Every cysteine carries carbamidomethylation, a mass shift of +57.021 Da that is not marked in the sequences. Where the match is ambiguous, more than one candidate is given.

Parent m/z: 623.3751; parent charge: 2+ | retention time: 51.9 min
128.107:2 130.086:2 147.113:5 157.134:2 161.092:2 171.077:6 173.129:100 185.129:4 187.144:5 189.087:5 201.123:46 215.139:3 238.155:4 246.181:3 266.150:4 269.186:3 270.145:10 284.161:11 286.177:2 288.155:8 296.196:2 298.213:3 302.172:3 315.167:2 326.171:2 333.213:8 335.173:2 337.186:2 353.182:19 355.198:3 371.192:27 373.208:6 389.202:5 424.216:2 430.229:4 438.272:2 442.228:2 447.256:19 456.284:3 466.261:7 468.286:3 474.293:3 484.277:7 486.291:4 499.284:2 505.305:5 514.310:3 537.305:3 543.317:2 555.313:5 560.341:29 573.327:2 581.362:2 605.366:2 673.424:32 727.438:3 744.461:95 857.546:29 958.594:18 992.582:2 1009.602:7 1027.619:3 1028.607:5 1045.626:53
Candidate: SLSTIAILNSVK - confident
Modifications: none; Bond coverage: 10 of 11; Source protein: Condensin-2 complex subunit D3 (NCAPD3, P42695); Species: Homo sapiens
Marked peaks: y1-17 (130.086); y1 (147.113); internal IA-28 (157.134); internal ST-28 (161.092); internal ST-18 (171.077); a2 (173.129); internal IA (185.129); internal TI-28 (187.144); internal ST (189.087); b2 (201.123); internal TI (215.139); y2 (246.181); b3-18 (270.145); internal LST-18 (284.161); internal TIA (286.177); b3 (288.155); internal IAI (298.213); internal LST (302.172); internal LNS (315.167); y3 (333.213); b4-18 (371.192); internal STIA (373.208); b4 (389.202); y4-17 (430.229); y4 (447.256); b5-18 (484.277); y10-18^2+ (514.310); y5-17 (543.317); b6-18 (555.313); y5 (560.341); b6 (573.327); y6 (673.424); y7-17 (727.438); y7 (744.461); y8 (857.546); y9 (958.594); y10-18 (1027.619); y10-17 (1028.607); y10 (1045.626)

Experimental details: The biological material was derived from Homo sapiens. Fragmented by HCD.